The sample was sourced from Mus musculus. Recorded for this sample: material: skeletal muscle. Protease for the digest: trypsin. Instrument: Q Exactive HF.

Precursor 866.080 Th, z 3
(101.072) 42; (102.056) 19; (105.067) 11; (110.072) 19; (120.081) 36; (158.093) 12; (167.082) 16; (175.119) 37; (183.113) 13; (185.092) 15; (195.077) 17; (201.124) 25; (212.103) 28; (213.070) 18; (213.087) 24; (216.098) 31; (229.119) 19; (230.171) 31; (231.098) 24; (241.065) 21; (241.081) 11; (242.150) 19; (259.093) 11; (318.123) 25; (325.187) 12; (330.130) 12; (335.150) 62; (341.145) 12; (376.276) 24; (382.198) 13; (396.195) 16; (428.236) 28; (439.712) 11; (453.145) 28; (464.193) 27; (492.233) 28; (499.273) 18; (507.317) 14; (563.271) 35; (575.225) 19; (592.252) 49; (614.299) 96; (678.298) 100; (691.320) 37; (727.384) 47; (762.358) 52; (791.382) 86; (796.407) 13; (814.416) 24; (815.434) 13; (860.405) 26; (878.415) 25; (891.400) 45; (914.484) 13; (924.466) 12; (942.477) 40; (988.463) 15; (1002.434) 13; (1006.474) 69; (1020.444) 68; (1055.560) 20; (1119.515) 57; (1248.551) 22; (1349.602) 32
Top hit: (+229.16)-M(+15.99)DADLSQLQTEVEEAVQEC(+57.02)R (99%)
Modified residues: a TMT 6/10/11-plex tag on the N-terminus, oxidation on M1 and carbamidomethylation on C19
Formula: C102[13C]4H175N28[15N]O42S2
Calculated mass: 2595.1995 Da
Share of listed intensity explained: 81%
Source protein: Myosin-7 (Myh7, Q91Z83)
Location: 1730-1749
Precursor neutral mass: 2595.218 Da
Peak assignments:
mz,ion
101.072,immonium Q
102.056,immonium E
158.093,y1-NH3+
175.119,y1+
183.113,internal LS-H2O
201.124,internal LS
213.087,internal TE-H2O
216.098,internal SQ
229.119,internal DL
230.171,cleaved tag
231.098,internal TE
241.081,internal EE-H2O
242.150,internal QL
259.093,internal EE
318.123,y2-NH3+
330.130,internal EEA
335.150,y2+
428.236,b2-CH4SO+
464.193,y3+
492.233,b2+
499.273,b3-CH4SO+
563.271,b3+
575.225,y4-NH3+
592.252,y4+
614.299,b4-CH4SO+
678.298,b4+
691.320,y5+
727.384,b5-CH4SO+
762.358,y6+
791.382,b5+
814.416,b6-CH4SO+
860.405,prec-NH3+++
878.415,b6+
891.400,y7+
942.477,b7-CH4SO+
988.463,b7-H2O+
1002.434,y8-H2O+
1006.474,b7+
1020.444,y8+
1055.560,b8-CH4SO+
1119.515,y9+
1248.551,y10+
1349.602,y11+